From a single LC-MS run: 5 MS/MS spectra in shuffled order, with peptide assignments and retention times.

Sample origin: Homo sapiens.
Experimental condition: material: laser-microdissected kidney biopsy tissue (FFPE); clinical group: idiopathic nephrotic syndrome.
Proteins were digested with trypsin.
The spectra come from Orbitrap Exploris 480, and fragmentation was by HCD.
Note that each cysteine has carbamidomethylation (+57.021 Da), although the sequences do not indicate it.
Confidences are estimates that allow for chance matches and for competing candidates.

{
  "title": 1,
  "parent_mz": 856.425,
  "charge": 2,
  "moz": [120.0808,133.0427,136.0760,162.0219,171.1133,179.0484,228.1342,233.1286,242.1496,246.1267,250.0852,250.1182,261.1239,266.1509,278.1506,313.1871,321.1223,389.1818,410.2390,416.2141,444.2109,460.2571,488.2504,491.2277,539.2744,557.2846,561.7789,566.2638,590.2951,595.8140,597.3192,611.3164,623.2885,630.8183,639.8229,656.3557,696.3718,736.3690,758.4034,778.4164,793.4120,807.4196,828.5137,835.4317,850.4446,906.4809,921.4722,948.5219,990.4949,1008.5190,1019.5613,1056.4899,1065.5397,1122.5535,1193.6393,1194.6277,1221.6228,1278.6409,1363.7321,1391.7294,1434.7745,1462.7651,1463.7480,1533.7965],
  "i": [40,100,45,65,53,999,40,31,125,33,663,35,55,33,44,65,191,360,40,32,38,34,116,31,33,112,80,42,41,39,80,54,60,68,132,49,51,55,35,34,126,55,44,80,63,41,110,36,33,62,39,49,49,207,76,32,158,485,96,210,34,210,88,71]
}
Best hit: AGESVLVHGASGGVGLAAC
Confidence in the match: 99%
Fragment assignments: 179.0484 -> y1+; 250.0852 -> y2+; 321.1223 -> y3+; 491.2277 -> y5+; 590.2951 -> y6+; 1056.4899 -> y12+; 444.2109 -> b5+; 557.2846 -> b6+; 656.3557 -> b7+; 793.4120 -> b8+; 850.4446 -> b9+; 921.4722 -> b10+; 1008.5190 -> b11+; 1065.5397 -> b12+; 1122.5535 -> b13+; 561.7789 -> b13++; 1221.6228 -> b14+; 611.3164 -> b14++; 1278.6409 -> b15+; 639.8229 -> b15++; 1391.7294 -> b16+; 696.3718 -> b16++; 1462.7651 -> b17+; 1533.7965 -> b18+; 539.2744 -> b6-H2O+; 990.4949 -> b11-H2O+; 630.8183 -> b15-H2O++; 758.4034 -> b18-H2O++; 416.2141 -> a5+; 1363.7321 -> a16+; 1434.7745 -> a17+; 171.1133 -> GL internal; 242.1496 -> GLA internal; 313.1871 -> GLAA internal; 133.0427 -> immonium C(cam)
Retention time: 55.6 min

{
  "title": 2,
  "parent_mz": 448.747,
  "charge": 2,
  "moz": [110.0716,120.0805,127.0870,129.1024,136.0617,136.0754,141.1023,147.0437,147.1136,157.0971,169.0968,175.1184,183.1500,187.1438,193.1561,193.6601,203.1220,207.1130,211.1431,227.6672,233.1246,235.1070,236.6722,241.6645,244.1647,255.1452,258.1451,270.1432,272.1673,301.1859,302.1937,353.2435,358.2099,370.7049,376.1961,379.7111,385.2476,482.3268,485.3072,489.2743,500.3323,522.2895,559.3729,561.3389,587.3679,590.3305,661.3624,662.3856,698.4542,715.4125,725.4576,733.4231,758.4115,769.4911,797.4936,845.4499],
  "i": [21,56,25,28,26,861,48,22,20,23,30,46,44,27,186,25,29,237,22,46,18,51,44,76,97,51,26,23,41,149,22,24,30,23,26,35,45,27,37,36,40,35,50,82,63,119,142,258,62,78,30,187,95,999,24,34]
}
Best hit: YATLFGPK
Confidence in the match: 99%
Fragment assignments: 147.1136 -> y1+; 244.1647 -> y2+; 301.1859 -> y3+; 561.3389 -> y5+; 662.3856 -> y6+; 733.4231 -> y7+; 235.1070 -> b2+; 129.1024 -> y1-H2O+; 715.4125 -> y7-H2O+; 358.2099 -> y7-H2O++; 207.1130 -> a2+; 120.0805 -> immonium F; 136.0754 -> immonium Y
Retention time: 47.3 min

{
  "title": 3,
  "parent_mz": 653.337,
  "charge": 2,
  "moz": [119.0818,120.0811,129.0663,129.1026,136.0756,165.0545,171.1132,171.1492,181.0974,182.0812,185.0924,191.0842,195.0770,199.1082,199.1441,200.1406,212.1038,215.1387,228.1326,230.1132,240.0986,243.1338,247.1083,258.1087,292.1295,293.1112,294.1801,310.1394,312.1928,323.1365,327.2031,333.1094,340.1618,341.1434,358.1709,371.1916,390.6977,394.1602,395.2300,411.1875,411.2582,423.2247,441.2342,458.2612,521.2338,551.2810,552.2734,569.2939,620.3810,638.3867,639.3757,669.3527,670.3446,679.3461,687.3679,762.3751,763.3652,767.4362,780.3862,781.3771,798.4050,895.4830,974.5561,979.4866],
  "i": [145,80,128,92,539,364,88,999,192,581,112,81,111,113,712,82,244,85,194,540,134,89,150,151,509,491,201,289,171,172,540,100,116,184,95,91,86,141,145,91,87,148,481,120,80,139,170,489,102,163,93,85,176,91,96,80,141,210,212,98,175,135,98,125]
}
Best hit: VVQPTLEQTQY
Confidence in the match: 99%
Fragment assignments: 182.0812 -> y1+; 310.1394 -> y2+; 411.1875 -> y3+; 781.3771 -> y6+; 199.1441 -> b2+; 327.2031 -> b3+; 638.3867 -> b6+; 767.4362 -> b7+; 895.4830 -> b8+; 292.1295 -> y2-H2O+; 293.1112 -> y2-NH3+; 394.1602 -> y3-NH3+; 521.2338 -> y4-H2O+; 763.3652 -> y6-H2O+; 620.3810 -> b6-H2O+; 171.1492 -> a2+; 171.1132 -> PT-CO internal; 181.0974 -> PT-H2O internal; 199.1082 -> PT internal; 200.1406 -> VQ-CO internal; 212.1038 -> QT-H2O internal; 215.1387 -> TL internal; 228.1326 -> VQ internal; 230.1132 -> QT internal; 240.0986 -> EQ-H2O internal; 243.1338 -> LE internal; 258.1087 -> EQ internal; 294.1801 -> PTL-H2O internal; 312.1928 -> PTL internal; 340.1618 -> QTQ-H2O internal; 358.1709 -> QTQ internal; 371.1916 -> LEQ internal; 441.2342 -> PTLE internal; 569.2939 -> PTLEQ internal; 670.3446 -> PTLEQT internal; 136.0756 -> immonium Y
Retention time: 52.8 min

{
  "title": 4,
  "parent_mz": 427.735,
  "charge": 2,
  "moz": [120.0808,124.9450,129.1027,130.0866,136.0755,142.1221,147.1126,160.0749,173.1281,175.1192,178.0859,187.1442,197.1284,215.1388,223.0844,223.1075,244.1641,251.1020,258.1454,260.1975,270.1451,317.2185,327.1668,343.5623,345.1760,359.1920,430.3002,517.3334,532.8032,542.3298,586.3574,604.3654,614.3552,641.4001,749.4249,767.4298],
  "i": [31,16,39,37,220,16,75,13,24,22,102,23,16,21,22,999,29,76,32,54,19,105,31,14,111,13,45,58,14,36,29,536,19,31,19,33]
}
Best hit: SYSSLGLK
Confidence in the match: 99%
Fragment assignments: 147.1126 -> y1+; 260.1975 -> y2+; 317.2185 -> y3+; 430.3002 -> y4+; 517.3334 -> y5+; 604.3654 -> y6+; 767.4298 -> y7+; 251.1020 -> b2+; 129.1027 -> y1-H2O+; 130.0866 -> y1-NH3+; 586.3574 -> y6-H2O+; 749.4249 -> y7-H2O+; 223.1075 -> a2+; 258.1454 -> SLG internal; 345.1760 -> SSLG internal; 136.0755 -> immonium Y
Retention time: 36.1 min

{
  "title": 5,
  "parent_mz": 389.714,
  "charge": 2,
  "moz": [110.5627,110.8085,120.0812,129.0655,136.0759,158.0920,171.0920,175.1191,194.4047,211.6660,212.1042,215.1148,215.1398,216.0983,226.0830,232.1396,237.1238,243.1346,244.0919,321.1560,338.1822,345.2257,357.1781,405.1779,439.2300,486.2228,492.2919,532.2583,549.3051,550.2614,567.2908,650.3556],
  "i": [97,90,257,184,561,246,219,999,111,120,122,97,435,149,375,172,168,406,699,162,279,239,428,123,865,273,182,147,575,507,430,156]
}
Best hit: GATGFLGR
Confidence in the match: 99%
Fragment assignments: 175.1191 -> y1+; 232.1396 -> y2+; 345.2257 -> y3+; 492.2919 -> y4+; 549.3051 -> y5+; 650.3556 -> y6+; 129.0655 -> b2+; 158.0920 -> y1-NH3+; 215.1148 -> y2-NH3+; 212.1042 -> b3-H2O+; 120.0812 -> immonium F
Retention time: 35.9 min